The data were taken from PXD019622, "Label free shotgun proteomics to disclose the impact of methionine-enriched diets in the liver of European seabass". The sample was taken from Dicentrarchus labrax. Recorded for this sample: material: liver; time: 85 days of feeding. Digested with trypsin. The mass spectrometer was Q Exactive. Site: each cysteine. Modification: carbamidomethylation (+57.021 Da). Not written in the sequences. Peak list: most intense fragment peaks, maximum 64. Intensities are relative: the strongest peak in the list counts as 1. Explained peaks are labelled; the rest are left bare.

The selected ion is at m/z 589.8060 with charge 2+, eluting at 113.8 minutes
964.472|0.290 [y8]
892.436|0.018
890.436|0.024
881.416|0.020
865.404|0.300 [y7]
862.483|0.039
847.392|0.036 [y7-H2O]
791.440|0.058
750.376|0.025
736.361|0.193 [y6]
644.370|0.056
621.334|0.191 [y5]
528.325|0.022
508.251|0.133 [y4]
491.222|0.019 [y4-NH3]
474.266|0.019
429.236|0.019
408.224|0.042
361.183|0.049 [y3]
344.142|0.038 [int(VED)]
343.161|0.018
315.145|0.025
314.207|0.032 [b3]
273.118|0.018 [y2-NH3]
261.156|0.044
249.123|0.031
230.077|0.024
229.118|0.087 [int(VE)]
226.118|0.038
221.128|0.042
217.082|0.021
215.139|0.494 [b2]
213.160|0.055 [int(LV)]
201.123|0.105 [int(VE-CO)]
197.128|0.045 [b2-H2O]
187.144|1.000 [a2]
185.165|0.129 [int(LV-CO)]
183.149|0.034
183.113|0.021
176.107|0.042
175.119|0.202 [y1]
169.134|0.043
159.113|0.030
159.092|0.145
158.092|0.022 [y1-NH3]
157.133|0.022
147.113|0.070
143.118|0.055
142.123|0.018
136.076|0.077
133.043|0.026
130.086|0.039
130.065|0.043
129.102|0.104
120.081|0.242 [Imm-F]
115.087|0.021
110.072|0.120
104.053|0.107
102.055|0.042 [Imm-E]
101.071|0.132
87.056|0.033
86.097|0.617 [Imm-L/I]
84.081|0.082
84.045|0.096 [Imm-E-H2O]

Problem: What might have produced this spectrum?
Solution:
1) TLVEDLFADR (0.99)